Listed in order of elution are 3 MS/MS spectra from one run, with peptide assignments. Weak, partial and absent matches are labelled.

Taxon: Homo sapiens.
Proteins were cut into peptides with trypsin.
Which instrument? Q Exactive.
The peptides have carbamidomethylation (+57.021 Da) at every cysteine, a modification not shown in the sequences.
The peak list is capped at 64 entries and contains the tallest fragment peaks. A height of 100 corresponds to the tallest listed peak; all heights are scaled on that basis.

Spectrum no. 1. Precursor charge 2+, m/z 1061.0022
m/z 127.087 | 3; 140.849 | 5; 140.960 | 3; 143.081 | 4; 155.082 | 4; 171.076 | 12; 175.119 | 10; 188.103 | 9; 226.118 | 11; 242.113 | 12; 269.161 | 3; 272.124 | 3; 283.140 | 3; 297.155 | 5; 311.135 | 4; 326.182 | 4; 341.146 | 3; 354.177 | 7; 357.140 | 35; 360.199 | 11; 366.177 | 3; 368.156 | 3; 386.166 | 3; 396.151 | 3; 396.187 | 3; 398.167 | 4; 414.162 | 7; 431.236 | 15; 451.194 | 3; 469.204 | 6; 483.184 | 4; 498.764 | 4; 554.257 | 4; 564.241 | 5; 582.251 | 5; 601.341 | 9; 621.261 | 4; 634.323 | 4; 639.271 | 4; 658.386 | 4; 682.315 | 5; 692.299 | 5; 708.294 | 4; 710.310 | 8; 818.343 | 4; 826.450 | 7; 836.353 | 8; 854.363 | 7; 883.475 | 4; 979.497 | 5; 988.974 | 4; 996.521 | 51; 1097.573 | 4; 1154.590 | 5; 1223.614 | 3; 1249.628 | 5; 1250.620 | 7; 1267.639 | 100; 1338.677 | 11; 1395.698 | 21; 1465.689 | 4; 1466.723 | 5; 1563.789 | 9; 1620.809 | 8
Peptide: GSP(ox)GADGPAGAP(ox)GTP(ox)GPQGIAGQR (confidence 65%) or none of these (confidence 35%)
Explained peaks: y(1) = 175.119; y(3) = 360.199; y(4) = 431.236; y(6) = 601.341; y(8) = 826.450; y(9) = 883.475; y(10) = 996.521; y(11) = 1097.573; y(12) = 1154.590; y(13) = 1267.639; y(13)++ = 634.323; y(14) = 1338.677; y(15) = 1395.698; y(16) = 1466.723; y(17) = 1563.789; y(18) = 1620.809; y(22)++ = 988.974; b(5) = 386.166; b(11) = 854.363; y(10)-NH3 = 979.497; y(13)-H2O = 1249.628; y(13)-NH3 = 1250.620; b(5)-H2O = 368.156; b(6)-H2O = 483.184; b(9)-H2O = 708.294; b(11)-H2O = 836.353; GP-CO internal = 127.087; P(ox)G-CO internal = 143.081; GP internal = 155.082; P(ox)G internal = 171.076; PQ internal = 226.118; P(ox)GA internal = 242.113; P(ox)GT internal = 272.124; GPQ internal = 283.140; PAGA internal = 297.155; ADGP internal = 341.146; P(ox)GAD internal = 357.140; P(ox)GPQ internal = 396.187; P(ox)GADG internal = 414.162

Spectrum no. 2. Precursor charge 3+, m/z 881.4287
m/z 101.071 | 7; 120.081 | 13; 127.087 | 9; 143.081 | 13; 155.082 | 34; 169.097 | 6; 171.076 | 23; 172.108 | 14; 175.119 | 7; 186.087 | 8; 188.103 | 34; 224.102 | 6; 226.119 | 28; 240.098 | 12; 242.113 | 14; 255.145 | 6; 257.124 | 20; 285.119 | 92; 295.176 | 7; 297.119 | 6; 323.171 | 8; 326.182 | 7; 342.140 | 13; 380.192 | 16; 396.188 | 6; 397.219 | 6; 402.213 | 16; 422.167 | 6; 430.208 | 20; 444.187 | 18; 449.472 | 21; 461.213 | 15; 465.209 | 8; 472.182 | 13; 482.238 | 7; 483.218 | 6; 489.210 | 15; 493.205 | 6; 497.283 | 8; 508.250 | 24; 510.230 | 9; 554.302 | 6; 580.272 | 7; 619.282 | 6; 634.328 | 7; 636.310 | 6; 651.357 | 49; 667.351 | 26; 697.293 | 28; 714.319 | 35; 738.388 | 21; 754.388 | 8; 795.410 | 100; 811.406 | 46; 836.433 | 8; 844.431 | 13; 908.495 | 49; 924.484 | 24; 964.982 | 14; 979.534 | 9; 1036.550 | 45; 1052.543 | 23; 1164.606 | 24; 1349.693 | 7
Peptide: GFP(ox)GNPGAPGSP(ox)GPAGQQGAIGSPGPAGPR (confidence 20%) or GFP(ox)GNPGAP(ox)GSPGPAGQQGAIGSPGPAGPR (confidence 15%) or none of these (confidence 65%)
Too few site-determining ions to place the modification firmly.
Explained peaks (best match): y(1) = 175.119; y(5) = 497.283; y(6) = 554.302; y(7) = 651.357; y(7)++ = 326.182; y(8) = 738.388; y(9) = 795.410; y(10) = 908.495; y(11) = 979.534; y(12) = 1036.550; y(13) = 1164.606; y(15) = 1349.693; y(19)++ = 844.431; y(22)++ = 964.982; b(5) = 489.210; b(8) = 714.319; y(2)-NH3 = 255.145; y(7)-NH3 = 634.328; b(5)-NH3 = 472.182; b(8)-NH3 = 697.293; a(5) = 461.213; PG-CO internal = 127.087; P(ox)G-CO internal = 143.081; PG internal = 155.082; AP internal = 169.097; P(ox)G internal = 171.076; GQ internal = 186.087; PGS-H2O internal = 224.102; PGA internal = 226.119; PGS internal = 242.113; QQ internal = 257.124; P(ox)GN internal = 285.119; PGAP internal = 323.171; PGAPG internal = 380.192; P(ox)GPAG internal = 396.188; PAGQQ internal = 482.238; P(ox)GNPGA internal = 510.230; imm Q = 101.071; imm F = 120.081

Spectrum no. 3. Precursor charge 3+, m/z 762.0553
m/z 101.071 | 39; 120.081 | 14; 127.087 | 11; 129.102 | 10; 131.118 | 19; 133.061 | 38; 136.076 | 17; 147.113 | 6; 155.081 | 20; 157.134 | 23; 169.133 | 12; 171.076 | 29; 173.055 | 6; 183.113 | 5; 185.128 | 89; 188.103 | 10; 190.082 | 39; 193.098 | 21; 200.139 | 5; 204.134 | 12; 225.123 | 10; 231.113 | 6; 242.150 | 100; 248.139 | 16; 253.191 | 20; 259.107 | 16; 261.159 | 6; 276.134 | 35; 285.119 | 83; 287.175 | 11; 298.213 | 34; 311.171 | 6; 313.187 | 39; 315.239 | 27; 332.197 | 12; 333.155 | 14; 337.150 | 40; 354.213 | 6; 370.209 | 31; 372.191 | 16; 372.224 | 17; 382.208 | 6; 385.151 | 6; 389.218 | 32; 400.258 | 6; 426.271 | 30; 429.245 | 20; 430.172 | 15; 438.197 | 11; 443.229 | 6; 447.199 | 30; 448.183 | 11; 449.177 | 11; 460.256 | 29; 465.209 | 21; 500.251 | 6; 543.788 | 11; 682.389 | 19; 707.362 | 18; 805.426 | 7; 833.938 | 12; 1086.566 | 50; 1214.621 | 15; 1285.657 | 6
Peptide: GYP(ox)GNIGPVGAAGAP(ox)GPHGPVGPAGK (confidence 35%) or none of these (confidence 65%)
Explained peaks: y(1) = 147.113; y(2) = 204.134; y(4) = 372.224; y(5) = 429.245; y(7)++ = 313.187; y(8) = 682.389; y(12) = 1086.566; y(12)++ = 543.788; y(14) = 1214.621; y(15) = 1285.657; y(17)++ = 707.362; y(19)++ = 805.426; y(20)++ = 833.938; y(1)-H2O = 129.102; y(4)-H2O = 354.213; a(2) = 193.098; imm Y = 136.076